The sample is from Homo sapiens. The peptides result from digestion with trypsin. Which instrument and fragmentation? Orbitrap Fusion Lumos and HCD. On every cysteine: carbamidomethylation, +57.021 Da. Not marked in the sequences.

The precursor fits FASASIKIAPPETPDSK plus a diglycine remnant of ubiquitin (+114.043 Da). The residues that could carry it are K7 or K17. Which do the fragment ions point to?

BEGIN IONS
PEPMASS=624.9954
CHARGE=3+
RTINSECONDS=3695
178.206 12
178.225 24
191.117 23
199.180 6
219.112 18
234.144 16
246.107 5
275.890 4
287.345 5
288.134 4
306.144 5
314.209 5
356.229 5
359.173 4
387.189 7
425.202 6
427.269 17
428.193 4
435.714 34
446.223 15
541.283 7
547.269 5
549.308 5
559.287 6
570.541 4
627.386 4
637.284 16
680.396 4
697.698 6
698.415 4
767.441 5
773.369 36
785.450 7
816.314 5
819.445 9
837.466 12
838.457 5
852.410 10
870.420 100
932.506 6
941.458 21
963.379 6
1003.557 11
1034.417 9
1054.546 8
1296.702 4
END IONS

The peptide is FASASIK[GG]IAPPETPDSK, with the modification on K7. K7 fits y8++ at 435.714, y7 at 773.369 and y8 at 870.420; the alternative, K17, fails to.

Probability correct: 0.99
Fragment ions: 234.144 (y2), 446.223 (y4), 547.269 (y5), 773.369 (y7), 387.189 (y7++), 870.420 (y8), 435.714 (y8++), 941.458 (y9), 1054.546 (y10), 1296.702 (y11), 219.112 (b2), 306.144 (b3), 819.445 (b7), 932.506 (b8), 1003.557 (b9), 852.410 (y8-H2O), 288.134 (b3-H2O), 359.173 (b4-H2O), 559.287 (b6-H2O), 191.117 (a2), 246.107 (internal SAS), 356.229 (internal IK[GG]), 425.202 (internal PPET), 427.269 (internal K[GG]IA), 637.284 (internal PPETPD)